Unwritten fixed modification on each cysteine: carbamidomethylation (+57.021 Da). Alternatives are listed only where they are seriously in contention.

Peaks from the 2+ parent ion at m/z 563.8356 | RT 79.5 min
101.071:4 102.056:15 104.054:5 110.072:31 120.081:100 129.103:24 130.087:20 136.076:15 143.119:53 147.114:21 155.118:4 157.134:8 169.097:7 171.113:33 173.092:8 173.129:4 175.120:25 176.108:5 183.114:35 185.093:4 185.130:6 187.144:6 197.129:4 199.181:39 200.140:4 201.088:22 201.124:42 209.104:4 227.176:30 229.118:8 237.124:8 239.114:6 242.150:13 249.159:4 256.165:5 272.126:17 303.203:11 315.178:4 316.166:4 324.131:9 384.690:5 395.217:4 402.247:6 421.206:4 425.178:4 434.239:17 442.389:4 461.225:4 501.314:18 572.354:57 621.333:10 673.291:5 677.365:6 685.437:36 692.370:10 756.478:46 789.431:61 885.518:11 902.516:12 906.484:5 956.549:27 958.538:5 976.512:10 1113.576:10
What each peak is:
y5 572.354
a2 143.119
y7 756.478
y6 685.437
b2 171.113
y9 956.549
y1 175.120
y4 501.314
internal AEA 272.126
imm. E 102.056
b3 242.150
y8 885.518
y3 402.247
internal AIA 256.165
Best match: GIAEAIAVNLR
Posterior probability: 99%
Modified residues: none
Precursor mass error: +5.4 ppm
Intensity explained: 35%
Backbone bonds with an ion: 8 of 10
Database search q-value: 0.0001
From protein: Acetyl-coenzyme A carboxylase carboxyl transferase subunit alpha (accA, A0AA87TFQ8)

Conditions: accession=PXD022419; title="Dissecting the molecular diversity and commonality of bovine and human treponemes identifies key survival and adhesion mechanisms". The sample: organism: Treponema sp. T19; material: cell pellet. Digestion of the proteins employed trypsin. Instrument of acquisition: Q Exactive.